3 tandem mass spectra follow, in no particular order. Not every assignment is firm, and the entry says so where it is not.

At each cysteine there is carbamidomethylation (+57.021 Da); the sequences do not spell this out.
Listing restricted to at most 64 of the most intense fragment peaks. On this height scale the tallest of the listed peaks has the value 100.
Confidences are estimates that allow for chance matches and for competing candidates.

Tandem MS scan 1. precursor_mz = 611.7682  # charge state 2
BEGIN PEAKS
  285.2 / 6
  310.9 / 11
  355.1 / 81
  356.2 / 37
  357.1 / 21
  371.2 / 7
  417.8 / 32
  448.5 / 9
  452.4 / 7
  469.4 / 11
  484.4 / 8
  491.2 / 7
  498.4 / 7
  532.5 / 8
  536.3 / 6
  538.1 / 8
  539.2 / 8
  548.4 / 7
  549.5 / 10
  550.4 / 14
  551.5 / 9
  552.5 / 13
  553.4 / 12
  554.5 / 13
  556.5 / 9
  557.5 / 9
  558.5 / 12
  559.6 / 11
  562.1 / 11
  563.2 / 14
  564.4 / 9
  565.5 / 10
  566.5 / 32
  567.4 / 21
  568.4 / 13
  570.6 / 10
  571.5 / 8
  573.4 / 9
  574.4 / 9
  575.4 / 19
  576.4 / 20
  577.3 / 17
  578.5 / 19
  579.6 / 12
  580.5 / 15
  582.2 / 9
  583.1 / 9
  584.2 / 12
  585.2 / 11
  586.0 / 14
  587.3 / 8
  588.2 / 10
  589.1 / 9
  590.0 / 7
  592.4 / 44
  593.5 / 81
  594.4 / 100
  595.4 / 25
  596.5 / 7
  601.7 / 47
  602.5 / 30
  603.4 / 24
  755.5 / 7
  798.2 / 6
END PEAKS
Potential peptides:
- CIDVDECRR: 85%
Monoisotopic mass: 1221.5230 Da; Explained intensity: 5%; Protein's organism: Homo sapiens; Precursor neutral mass: 1221.522 Da; Order taken from the database: C1-D3, V4-D5, C7-R9
Ion assignments: 310.9 (y4^2) | 371.2 (b3-H2O) | 417.8 (y6^2) | 491.2 (y3)

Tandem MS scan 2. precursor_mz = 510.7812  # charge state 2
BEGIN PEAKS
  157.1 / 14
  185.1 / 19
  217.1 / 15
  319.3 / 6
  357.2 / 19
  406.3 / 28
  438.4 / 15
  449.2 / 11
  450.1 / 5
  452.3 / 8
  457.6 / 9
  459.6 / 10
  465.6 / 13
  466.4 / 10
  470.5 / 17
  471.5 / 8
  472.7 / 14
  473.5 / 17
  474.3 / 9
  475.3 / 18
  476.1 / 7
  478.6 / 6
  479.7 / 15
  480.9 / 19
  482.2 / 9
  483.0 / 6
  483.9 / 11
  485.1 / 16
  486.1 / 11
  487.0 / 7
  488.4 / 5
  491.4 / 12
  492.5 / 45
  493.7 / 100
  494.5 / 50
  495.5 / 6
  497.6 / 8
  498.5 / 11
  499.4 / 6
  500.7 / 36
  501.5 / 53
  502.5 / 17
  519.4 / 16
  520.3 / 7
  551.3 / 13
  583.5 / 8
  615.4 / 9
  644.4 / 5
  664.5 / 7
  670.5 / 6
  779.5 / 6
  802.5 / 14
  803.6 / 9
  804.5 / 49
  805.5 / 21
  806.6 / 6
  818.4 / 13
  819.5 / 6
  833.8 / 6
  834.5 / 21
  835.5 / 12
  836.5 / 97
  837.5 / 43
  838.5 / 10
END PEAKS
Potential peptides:
- NIYCLIPK: 40%
Precursor neutral mass: 1019.548 Da
Ion assignments: 357.2 (y3) | 470.5 (y4) | 501.5 (precursor-H2O^2) | 551.3 (b4) | 664.5 (b5)

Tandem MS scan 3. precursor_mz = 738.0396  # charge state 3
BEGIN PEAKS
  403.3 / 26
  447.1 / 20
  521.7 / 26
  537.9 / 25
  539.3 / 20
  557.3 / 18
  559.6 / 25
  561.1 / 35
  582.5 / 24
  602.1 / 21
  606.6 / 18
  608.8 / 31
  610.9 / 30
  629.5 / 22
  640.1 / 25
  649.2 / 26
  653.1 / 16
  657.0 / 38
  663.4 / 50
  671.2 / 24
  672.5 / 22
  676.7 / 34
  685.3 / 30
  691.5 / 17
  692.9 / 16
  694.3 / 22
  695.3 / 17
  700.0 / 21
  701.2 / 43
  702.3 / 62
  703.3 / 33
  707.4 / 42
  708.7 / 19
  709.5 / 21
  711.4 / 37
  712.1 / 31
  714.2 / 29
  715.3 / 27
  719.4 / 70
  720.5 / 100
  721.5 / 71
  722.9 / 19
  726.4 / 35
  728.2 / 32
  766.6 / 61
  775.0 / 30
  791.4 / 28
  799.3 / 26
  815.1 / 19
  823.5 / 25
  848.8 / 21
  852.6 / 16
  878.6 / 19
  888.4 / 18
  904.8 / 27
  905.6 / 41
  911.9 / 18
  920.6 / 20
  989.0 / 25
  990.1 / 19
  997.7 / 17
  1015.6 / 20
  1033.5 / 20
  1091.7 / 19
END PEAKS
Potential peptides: none found
Precursor neutral mass: 2211.097 Da

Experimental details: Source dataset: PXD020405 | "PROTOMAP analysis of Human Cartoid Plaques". Species: Homo sapiens. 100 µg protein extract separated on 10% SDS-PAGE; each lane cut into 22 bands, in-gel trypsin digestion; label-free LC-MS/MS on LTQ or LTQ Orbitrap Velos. Proteins were cut into peptides with trypsin. These are CID spectra. Fragment m/z values are accurate only to about 0.5.